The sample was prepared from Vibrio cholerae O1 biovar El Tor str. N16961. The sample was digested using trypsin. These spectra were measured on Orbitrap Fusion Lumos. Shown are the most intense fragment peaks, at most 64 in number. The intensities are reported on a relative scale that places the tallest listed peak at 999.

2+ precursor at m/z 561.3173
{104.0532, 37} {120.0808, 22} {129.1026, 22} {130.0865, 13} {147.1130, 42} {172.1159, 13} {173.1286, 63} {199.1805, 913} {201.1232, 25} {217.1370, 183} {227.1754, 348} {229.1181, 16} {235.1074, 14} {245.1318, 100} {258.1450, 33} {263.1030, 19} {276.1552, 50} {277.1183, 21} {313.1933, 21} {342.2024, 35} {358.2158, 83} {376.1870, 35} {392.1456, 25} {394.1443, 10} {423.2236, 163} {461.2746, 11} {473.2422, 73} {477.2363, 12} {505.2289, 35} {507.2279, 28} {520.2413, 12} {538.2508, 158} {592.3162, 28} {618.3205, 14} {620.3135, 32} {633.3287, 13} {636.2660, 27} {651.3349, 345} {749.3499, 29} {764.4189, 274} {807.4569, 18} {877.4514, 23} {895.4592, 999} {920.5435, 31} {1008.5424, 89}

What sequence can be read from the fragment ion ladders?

With a charge of 2+, the precursor at m/z 561.3173 amounts to 1120.620 Da as a neutral molecule.

Start at 19.018 (water plus a proton) and follow the y series from the C-terminus:
y1 147.1130: +128.0952 = K
y2 276.1552: +129.0422 = E
y3 423.2236: +147.0684 = F
y4 538.2508: +115.0272 = D
y5 651.3349: +113.0841 = L/I
y6 764.4189: +113.0840 = L/I
y7 895.4592: +131.0403 = M
y8 1008.5424: +113.0832 = L/I
The whole peptide (MH+) lies 113.08 above the last y ion, matching L/I

Take a proton (1.007) as the start and read the b series from the N-terminus:
b2 227.1754: +226.1681 = possibly L/I + L/I
b3 358.2158: +131.0404 = M

With a calculated mass of 1120.620 Da, LIMILDFEK is the matched peptide. These steps cannot tell L from I.

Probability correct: 99%
Fragment annotation: [(104.05, "imm(M)"), (120.08, "imm(F)"), (129.10, "y_1-H2O"), (130.09, "y_1-NH3"), (147.11, "y_1"), (199.18, "a_2"), (201.12, "int LD-CO"), (217.14, "int IM-CO"), (227.18, "b_2"), (229.12, "int LD"), (235.11, "int DF-CO"), (245.13, "int IM"), (258.15, "y_2-H2O"), (263.10, "int DF"), (276.16, "y_2"), (277.12, "int FE"), (342.20, "int ILD"), (358.22, "b_3"), (376.19, "int LDF"), (392.15, "int DFE"), (423.22, "y_3"), (473.24, "int MILD"), (505.23, "int LDFE"), (520.24, "y_4-H2O"), (538.25, "y_4"), (633.33, "y_5-H2O"), (651.33, "y_5"), (764.42, "y_6"), (877.45, "y_7-H2O"), (895.46, "y_7"), (1008.54, "y_8")]